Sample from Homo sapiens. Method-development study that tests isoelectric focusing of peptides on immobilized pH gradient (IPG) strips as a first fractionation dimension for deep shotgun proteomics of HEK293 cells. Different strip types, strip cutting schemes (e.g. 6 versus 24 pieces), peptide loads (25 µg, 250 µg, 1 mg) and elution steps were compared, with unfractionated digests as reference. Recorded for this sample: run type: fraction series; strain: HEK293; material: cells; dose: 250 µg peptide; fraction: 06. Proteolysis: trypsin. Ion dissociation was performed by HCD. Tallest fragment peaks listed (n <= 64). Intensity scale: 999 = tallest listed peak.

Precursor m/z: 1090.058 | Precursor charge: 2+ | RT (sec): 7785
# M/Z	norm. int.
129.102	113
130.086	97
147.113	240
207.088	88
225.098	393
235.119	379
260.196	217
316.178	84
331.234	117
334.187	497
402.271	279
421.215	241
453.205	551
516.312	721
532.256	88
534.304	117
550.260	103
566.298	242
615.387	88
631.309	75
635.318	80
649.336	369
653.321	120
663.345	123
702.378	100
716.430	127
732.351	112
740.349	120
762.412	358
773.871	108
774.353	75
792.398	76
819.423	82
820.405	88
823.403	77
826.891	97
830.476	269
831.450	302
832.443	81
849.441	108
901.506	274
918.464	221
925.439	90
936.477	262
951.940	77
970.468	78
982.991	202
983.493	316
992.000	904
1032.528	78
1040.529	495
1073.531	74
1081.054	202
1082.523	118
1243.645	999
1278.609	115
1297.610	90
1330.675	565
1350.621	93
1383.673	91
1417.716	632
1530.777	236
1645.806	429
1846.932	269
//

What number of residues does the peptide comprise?
The peptide is 21 residues long.

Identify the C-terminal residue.
Lysine, symbol K.

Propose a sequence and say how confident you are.
VPHSLDLSSPNMANTVNAALK (confident)

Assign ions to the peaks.
y12: 1243.645
y19 2+: 992.000
y5: 516.312
y14: 1417.716
y13: 1330.675
int(HSLD): 453.205
b3: 334.187
y20 2+: 1040.529
y16: 1645.806
int(HS): 225.098
int(PH): 235.119
b6: 649.336
b7: 762.412
y19-NH3 2+: 983.493
y4: 402.271
y9: 901.506
y8: 830.476
b9: 936.477
b4: 421.215
y1: 147.113
y15: 1530.777
b9-H2O: 918.464
y2: 260.196
y19-H2O 2+: 982.991
precursor-H2O 2+: 1081.054
y7: 716.430
int(PHSLDL): 663.345
y3: 331.234
b5: 534.304
b12: 1278.609
y1-H2O: 129.102
b14 2+: 732.351
b15-H2O 2+: 773.871
b8: 849.441
int(PHSLD): 550.260
y1-NH3: 130.086
y6: 615.387
int(HS-H2O): 207.088
b3-H2O: 316.178
b19-NH3 2+: 951.940
y16 2+: 823.403
b6-H2O: 631.309
b15-NH3 2+: 774.353

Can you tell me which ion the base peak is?
At m/z 1243.645: y12, corresponding to the last 12 residues (PNMANTVNAALK), charge 1+.